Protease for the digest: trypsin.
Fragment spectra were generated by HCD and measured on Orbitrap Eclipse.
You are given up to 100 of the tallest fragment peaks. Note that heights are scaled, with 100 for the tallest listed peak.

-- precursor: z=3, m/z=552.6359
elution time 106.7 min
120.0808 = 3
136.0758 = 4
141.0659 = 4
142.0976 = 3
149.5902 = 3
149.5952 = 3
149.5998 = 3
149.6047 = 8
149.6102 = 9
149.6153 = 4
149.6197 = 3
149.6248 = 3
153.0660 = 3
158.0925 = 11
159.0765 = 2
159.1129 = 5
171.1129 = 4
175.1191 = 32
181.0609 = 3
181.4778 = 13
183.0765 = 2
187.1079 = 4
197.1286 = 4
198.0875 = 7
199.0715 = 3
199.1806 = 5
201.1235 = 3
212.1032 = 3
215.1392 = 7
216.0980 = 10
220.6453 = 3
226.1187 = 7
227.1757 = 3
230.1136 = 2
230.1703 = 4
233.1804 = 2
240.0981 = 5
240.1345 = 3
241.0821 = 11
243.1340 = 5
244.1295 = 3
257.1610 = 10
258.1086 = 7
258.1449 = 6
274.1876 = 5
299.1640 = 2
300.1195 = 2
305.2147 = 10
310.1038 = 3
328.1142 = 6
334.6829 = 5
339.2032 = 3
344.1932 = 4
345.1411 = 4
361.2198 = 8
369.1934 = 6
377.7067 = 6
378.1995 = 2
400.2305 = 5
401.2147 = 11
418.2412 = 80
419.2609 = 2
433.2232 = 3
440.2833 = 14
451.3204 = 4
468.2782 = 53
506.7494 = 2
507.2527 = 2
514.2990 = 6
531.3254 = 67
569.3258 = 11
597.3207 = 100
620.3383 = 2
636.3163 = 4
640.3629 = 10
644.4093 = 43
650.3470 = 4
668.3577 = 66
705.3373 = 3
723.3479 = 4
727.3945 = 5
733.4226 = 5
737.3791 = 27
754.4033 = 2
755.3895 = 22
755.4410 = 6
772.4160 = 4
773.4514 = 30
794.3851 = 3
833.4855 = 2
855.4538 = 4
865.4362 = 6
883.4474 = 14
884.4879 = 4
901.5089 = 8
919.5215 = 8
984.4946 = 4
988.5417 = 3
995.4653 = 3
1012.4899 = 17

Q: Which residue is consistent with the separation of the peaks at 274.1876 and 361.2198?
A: The residue mass of serine (S) is 87.0320, which matches the gap of 87.0322.

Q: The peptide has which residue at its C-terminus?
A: Arginine, symbol R.

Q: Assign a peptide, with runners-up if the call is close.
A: (+304.21)-YEASQELLGSVR - 0.99

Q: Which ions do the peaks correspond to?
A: 175.1191 is y1 +R; 274.1876 is y2 +V; 361.2198 is y3 +S; 418.2412 is y4 +G; 531.3254 is y5 +L; 644.4093 is y6 +L; 773.4514 is y7 +E; 901.5089 is y8 +Q; 988.5417 is y9 +S; 468.2782 is b1 +(+304.21)-Y; 597.3207 is b2 +E; 668.3577 is b3 +A; 755.3895 is b4 +S; 883.4474 is b5 +Q; 1012.4899 is b6 +E; 158.0925 is y1-NH3; 257.1610 is y2-NH3; 344.1932 is y3-NH3; 400.2305 is y4-H2O; 401.2147 is y4-NH3; 514.2990 is y5-NH3; 755.4410 is y7-H2O; 884.4879 is y8-NH3; 650.3470 is b3-H2O; 737.3791 is b4-H2O; 865.4362 is b5-H2O; 995.4653 is b6-NH3; 440.2833 is a1; 569.3258 is a2; 640.3629 is a3; 727.3945 is a4; 855.4538 is a5; 984.4946 is a6; 141.0659 is internal AS-H2O; 159.0765 is internal AS; 159.1129 is internal SV-CO; 171.1129 is internal LG; 187.1079 is internal SV; 198.0875 is internal SQ-H2O; 199.1806 is internal LL-CO; 215.1392 is internal EL-CO; 216.0980 is internal SQ; 226.1187 is internal GSV-H2O; 227.1757 is internal LL; 230.1136 is internal QE-CO; 240.0981 is internal QE-H2O; 240.1345 is internal LGS-H2O; 243.1340 is internal EL; 244.1295 is internal GSV; 258.1086 is internal QE; 258.1449 is internal LGS; 345.1411 is internal SQE; 136.0758 is immonium Y; 305.2147 is whole tag

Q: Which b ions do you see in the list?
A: b1, b2, b3, b4, b5 and b6.

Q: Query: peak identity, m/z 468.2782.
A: The signal at m/z 468.2782 is annotated b1: the first residue (Y), charge 1+.